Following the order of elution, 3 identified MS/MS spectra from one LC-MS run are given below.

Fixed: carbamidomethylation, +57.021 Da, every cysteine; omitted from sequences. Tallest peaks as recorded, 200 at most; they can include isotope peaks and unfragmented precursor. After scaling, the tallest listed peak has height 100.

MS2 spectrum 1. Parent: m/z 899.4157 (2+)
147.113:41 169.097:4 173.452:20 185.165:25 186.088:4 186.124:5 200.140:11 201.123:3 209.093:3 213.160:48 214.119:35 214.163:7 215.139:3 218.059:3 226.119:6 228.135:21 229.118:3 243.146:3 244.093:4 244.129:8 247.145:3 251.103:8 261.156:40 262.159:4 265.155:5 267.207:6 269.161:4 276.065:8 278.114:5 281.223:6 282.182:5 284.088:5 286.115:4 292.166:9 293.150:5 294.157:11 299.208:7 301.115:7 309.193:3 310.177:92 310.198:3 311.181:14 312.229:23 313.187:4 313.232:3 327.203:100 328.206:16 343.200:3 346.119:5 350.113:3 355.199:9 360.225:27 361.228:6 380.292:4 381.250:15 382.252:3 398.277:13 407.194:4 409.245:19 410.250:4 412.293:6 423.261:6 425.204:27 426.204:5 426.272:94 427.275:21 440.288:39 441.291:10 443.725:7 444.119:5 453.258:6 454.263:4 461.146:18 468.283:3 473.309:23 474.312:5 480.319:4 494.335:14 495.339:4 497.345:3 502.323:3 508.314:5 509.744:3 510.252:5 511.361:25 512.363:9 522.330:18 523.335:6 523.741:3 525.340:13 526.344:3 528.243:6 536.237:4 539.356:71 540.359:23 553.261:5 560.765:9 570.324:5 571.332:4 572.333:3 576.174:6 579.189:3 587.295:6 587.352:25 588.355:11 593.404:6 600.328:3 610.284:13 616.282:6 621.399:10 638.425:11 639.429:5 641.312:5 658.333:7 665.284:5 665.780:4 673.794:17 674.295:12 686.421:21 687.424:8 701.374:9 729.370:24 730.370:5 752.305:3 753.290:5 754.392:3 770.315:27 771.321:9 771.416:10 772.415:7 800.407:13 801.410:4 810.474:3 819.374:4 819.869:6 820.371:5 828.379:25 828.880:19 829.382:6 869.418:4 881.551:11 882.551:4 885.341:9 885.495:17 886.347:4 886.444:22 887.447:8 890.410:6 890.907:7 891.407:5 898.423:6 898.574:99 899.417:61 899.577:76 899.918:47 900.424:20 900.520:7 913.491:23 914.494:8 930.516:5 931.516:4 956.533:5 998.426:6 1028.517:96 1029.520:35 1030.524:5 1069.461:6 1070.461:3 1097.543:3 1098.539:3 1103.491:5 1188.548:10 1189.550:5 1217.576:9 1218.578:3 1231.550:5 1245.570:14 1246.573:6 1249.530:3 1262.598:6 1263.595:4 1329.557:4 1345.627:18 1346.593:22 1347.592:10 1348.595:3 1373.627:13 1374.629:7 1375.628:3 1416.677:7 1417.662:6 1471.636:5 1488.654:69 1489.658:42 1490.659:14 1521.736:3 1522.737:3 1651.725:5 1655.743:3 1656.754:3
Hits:
* AAPGRFEALDCGQDYK: 0.99
Chemical formula: C77H116N22O26S | Error: +0.9 ppm
Peak annotations: 1028.517 b10, 310.177 y2, 1488.654 b14, 899.417 parent²⁺, 899.918 parent²⁺ iso1, 1489.658 b14 iso1, 147.113 y1, 1029.520 b10 iso1, 770.315 y6, 425.204 y3, 828.379 y14²⁺, 729.370 b7, 913.491 b9, 900.424 parent²⁺ iso2, 828.880 y14²⁺ iso1, 1345.627 a13, 461.146 DCGQ internal, 885.495 a9, 1245.570 b12, 311.181 PGR internal, 1490.659 b14 iso2, 800.407 b8, 1373.627 b13, 610.284 y5, 1188.548 b11, 771.321 y6 iso1, 701.374 a7, 292.166 y2-H2O, 885.341 y7, 1217.576 a12, 914.494 b9 iso1, 890.907 parent-NH3²⁺, 772.415 a8, 658.333 PGRFEA internal, 301.115 GQD internal, 1374.629 b13 iso1, 1246.573 b12 iso1, 829.382 y14²⁺ iso2, 998.426 y8, 890.410 parent-H2O²⁺, 453.258 b5, 1069.461 y9, 587.295 PGRFE internal, 226.119 APG internal, 819.869 y14-NH3²⁺, 1030.524 b10 iso2, 753.290 y6-NH3, 891.407 parent-NH3²⁺ iso1, 1651.725 b15, 346.119 CGQ internal, 730.370 b7 iso1, 426.204 y3 iso1, 1189.550 b11 iso1, 553.261 y4, 820.371 y14-NH3²⁺ iso1, 1471.636 b14-NH3, 293.150 y2-NH3, 801.410 b8 iso1, 536.237 y4-NH3, 407.194 y3-H2O, 886.347 y7 iso1, 819.374 y14-H2O²⁺, 454.263 b5 iso1, 1218.578 a12 iso1, 572.333 a6, 1375.628 b13 iso2, 1655.743 y14, 600.328 b6, 1656.754 y14 iso1, 1070.461 y9 iso1, 752.305 y6-H2O

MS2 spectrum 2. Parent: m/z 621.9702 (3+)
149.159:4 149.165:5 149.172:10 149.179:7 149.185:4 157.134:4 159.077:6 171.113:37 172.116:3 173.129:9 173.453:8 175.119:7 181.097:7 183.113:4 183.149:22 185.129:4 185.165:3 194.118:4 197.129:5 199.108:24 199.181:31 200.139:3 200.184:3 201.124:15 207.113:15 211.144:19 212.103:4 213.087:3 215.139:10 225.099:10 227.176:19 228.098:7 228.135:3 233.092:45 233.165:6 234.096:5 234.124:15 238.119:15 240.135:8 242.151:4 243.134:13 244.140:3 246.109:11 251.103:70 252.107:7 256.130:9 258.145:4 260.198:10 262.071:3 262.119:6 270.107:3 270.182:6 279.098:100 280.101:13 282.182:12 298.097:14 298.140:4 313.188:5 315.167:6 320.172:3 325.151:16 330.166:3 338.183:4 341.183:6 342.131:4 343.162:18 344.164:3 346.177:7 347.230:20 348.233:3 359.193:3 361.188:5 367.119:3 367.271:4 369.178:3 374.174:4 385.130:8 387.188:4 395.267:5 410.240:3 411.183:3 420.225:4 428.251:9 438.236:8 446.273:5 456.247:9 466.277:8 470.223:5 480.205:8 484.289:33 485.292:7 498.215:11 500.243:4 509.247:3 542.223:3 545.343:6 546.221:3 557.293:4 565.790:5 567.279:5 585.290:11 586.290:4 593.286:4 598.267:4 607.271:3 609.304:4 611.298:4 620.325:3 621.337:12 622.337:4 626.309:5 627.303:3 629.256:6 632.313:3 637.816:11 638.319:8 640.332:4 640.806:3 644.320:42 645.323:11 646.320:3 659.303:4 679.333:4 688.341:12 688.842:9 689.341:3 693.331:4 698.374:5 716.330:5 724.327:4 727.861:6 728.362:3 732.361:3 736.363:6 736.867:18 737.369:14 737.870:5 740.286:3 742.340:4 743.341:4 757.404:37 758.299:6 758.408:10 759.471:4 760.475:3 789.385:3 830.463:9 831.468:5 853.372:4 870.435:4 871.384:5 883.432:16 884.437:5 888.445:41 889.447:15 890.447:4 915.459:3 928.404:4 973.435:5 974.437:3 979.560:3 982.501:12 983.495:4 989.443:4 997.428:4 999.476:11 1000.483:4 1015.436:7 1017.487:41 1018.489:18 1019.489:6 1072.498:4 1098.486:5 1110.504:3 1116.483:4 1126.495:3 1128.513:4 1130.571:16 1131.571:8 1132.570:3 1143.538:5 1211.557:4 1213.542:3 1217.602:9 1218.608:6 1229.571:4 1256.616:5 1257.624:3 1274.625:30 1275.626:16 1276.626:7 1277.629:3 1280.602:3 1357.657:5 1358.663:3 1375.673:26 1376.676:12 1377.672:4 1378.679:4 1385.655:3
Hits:
* YDLPTGSLEMLCHSLK: 0.99
Chemical formula: C81H130N20O26S2 | Error: -1.0 ppm
Peak annotations: 279.098 b2, 251.103 a2, 644.320 y5, 888.445 y7, 1017.487 y8, 171.113 PT-CO internal, 757.404 y6, 484.289 y4, 1274.625 y11, 1375.673 y12, 199.108 PT internal, 183.149 LP-CO internal, 347.230 y3, 211.144 LP internal, 343.162 PTGS internal, 736.867 y13²⁺, 1018.489 y8 iso1, 1130.571 y9, 1275.626 y11 iso1, 238.119 PTG-H2O internal, 201.124 SL internal, 889.447 y7 iso1, 737.369 y13²⁺ iso1, 298.097 CH internal, 280.101 b2 iso1, 243.134 LE internal, 1376.676 y12 iso1, 688.341 y12²⁺, 645.323 y5 iso1, 999.476 y8-H2O, 246.109 TGS internal, 585.290 PTGSLE internal, 637.816 y11²⁺, 498.215 LCHS internal, 225.099 HS internal, 215.139 LE-CO internal, 260.198 y2, 758.408 y6 iso1, 173.129 SL-CO internal, 256.130 PTG internal, 1217.602 y10, 688.842 y12²⁺ iso1, 456.247 PTGSL internal, 385.130 CHS internal, 240.135 GSL-H2O internal, 466.277 y4-H2O, 1131.571 y9 iso1, 638.319 y11²⁺ iso1, 1276.626 y11 iso2, 252.107 a2 iso1, 181.097 PT-H2O internal, 228.098 TGS-H2O internal, 485.292 y4 iso1, 1019.489 y8 iso2, 727.861 y13-H2O²⁺, 1218.608 y10 iso1, 159.077 TG internal, 737.870 y13²⁺ iso2, 565.790 y9²⁺, 1256.616 y11-H2O, 716.330 b7-H2O, 626.309 y5-H2O, 1357.657 y12-H2O, 1000.483 y8-H2O iso1, 183.113 SL-H2O internal, 338.183 HSL internal, 374.174 b3-H2O, 870.435 y7-H2O, 1377.672 y12 iso2, 609.304 y10²⁺, 586.290 PTGSLE internal iso1, 258.145 GSL internal, 1378.679 y12 iso3, 679.333 y12-H2O²⁺, 387.188 GSLE internal, 890.447 y7 iso2, 500.243 y8-H2O²⁺, 1257.624 y11-H2O iso1, 1358.663 y12-H2O iso1, 344.164 PTGS internal iso1, 244.140 LE internal iso1, 1277.629 y11 iso3, 1132.570 y9 iso2, 728.362 y13-H2O²⁺ iso1, 359.193 TGSL internal, 411.183 LCH internal, 348.233 y3 iso1, 646.320 y5 iso2, 367.119 CHS-H2O internal, 542.223 MLCH internal, 320.172 HSL-H2O internal, 689.341 y12²⁺ iso2, 509.247 y8²⁺, 172.116 PT-CO internal iso1, 330.166 SLE internal

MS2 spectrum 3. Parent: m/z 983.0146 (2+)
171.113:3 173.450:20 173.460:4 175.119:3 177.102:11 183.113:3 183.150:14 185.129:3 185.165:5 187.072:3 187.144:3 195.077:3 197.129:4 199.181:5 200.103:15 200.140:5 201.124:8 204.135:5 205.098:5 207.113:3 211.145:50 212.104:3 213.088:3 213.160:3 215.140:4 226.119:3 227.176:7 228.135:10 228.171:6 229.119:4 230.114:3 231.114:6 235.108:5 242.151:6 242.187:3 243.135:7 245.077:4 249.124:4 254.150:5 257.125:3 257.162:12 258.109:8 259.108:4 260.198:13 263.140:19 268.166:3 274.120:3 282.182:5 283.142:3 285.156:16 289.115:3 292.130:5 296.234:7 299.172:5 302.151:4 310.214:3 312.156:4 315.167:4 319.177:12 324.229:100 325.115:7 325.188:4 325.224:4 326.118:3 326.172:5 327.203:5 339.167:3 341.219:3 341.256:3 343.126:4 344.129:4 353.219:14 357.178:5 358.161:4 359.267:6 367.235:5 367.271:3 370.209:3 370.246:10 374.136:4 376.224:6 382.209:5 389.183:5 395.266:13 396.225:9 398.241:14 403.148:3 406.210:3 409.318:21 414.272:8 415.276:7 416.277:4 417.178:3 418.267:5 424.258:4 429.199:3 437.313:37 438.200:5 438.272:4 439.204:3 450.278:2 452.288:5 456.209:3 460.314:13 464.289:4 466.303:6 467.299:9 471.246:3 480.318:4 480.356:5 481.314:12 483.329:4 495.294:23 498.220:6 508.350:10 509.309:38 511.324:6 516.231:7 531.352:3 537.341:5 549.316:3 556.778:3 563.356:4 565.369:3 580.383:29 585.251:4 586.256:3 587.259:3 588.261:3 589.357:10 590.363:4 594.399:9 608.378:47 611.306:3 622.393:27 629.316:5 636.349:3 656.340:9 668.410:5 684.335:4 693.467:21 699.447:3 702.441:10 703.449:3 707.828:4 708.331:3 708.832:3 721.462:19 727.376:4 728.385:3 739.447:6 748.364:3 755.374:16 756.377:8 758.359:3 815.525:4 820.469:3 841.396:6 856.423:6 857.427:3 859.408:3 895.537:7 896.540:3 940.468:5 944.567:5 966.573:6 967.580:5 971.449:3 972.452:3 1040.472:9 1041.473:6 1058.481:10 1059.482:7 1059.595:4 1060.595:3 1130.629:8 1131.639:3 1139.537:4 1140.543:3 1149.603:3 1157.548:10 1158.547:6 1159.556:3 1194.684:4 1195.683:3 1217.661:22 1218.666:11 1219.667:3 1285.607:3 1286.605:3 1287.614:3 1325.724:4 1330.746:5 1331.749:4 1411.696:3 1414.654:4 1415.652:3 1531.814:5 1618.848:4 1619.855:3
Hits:
* AAGFSSNLSADEILETVLK: 0.90
Chemical formula: C86H141N21O31 | Error: +2.2 ppm
Peak annotations: 1217.661 y11, 200.103 b3, 460.314 y4, 260.198 y2, 1218.666 y11 iso1, 702.441 y6, 589.357 y5, 1130.629 y10, 359.267 y3, 1330.746 y12, 944.567 y8, 1531.814 y14, 1618.848 y15, 815.525 y7, 1059.595 y9, 1331.749 y12 iso1, 590.363 y5 iso1, 703.449 y6 iso1, 1060.595 y9 iso1, 1131.639 y10 iso1, 1619.855 y15 iso1, 1219.667 y11 iso2, 341.256 y3-H2O, 242.187 y2-H2O, 748.364 b8

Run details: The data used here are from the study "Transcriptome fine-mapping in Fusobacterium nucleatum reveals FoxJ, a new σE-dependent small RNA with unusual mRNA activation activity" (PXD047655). The sample under study is from Fusobacterium nucleatum subsp. nucleatum ATCC 23726. Conditions of this sample: strain: ATCC 23726; material: cells; genome: NZ_CP028109.1. Digest: trypsin. The measurements used Orbitrap Fusion as the mass spectrometer and HCD for fragmentation.